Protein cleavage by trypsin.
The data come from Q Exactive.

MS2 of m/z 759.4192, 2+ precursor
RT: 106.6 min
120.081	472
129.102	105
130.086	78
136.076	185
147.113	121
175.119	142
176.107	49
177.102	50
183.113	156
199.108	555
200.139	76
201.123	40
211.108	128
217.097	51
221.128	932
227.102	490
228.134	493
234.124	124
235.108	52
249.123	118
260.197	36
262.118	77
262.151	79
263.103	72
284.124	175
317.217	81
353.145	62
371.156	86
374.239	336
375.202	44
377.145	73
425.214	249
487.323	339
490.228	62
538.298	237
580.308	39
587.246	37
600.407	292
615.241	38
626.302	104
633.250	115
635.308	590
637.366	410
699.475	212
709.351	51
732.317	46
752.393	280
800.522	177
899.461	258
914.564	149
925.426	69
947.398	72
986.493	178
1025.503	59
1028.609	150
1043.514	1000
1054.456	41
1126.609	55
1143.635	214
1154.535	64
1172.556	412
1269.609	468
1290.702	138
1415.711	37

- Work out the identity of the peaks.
  y1 (147.113), y2 (260.197), y3 (317.217), y4 (374.239), y5 (487.323), y6 (600.407), y7 (699.475), y8 (800.522), y9 (914.564), y10 (1028.609), y11 (1143.635), y12 (1290.702), b2 (228.134), b3 (375.202), b4 (490.228), y1-18 (129.102), y1-17 (130.086), b2-17 (211.108), b5-17 (587.246), a2 (200.139), int. NFD (377.145), immonium F (120.081)

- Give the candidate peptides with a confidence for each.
  #1 INFDNNTVILGGLK - firm, 99%

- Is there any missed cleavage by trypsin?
  No site was missed.

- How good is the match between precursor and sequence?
  The expected m/z is 759.4197, making the error -0.7 ppm.

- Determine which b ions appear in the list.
  b2, b3 and b4.